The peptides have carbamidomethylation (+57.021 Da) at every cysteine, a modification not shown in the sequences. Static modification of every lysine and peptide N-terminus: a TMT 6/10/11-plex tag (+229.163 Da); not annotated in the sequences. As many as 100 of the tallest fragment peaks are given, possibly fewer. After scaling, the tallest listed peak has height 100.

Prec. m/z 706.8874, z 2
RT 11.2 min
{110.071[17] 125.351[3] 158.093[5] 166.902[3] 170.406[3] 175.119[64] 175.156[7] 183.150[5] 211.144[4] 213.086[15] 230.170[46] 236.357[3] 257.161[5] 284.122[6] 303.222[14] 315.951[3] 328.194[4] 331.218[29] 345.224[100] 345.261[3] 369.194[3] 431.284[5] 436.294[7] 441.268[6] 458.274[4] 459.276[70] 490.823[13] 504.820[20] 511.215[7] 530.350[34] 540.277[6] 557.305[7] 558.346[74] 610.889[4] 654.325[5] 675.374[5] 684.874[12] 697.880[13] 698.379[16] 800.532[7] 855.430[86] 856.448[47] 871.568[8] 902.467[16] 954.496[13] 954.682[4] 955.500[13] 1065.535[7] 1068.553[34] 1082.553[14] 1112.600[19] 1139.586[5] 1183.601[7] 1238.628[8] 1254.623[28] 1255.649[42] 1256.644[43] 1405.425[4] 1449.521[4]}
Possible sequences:
* TQVPSNPDAVR, near certain, 99%
Monoisotopic mass: 1411.7622 Da
Share of listed intensity explained: 66%
Bond coverage: 7 of 10
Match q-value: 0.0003
Measured neutral mass: 1411.760 Da
Fragment ions:
y3	345.224
y8	855.430
b3	558.346
b2	459.276
y1	175.119
tag ion	230.170
a3	530.350
b8	1068.553
b1	331.218
parent-NH3++	698.379
internal PD	213.086
y10	1082.553
a1	303.222
y9 isotope	955.500
parent-H2O++	697.880
y9	954.496
y10-NH3	1065.535
internal PSNPD	511.215
y5	557.305
y5-NH3	540.277
internal PDA	284.122
b2-H2O	441.268
y1-NH3	158.093
y6-NH3	654.325
y2-NH3	257.161
b9	1139.586
a2	431.284
y3-NH3	328.194

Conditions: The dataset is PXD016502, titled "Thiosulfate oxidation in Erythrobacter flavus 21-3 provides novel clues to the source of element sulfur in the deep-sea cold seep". The sample originates from Qipengyuania flava. The study asks how the cold-seep bacterium Erythrobacter flavus 21-3, which lacks the Sox complex, oxidises thiosulfate and makes zero-valent sulfur. TMT proteomics compared cells grown in 2216E medium with or without 40 mM thiosulfate, harvested at 18 h and 36 h, in three biological replicates. Candidate genes were then tested with knockout mutants. Conditions of this sample: strain: 21-3; genome: CP032228; material: cells; genotype: wild type; medium: 2216E marine broth in artificial seawater. Digestion of the proteins employed trypsin. Acquired on Q Exactive Plus with HCD.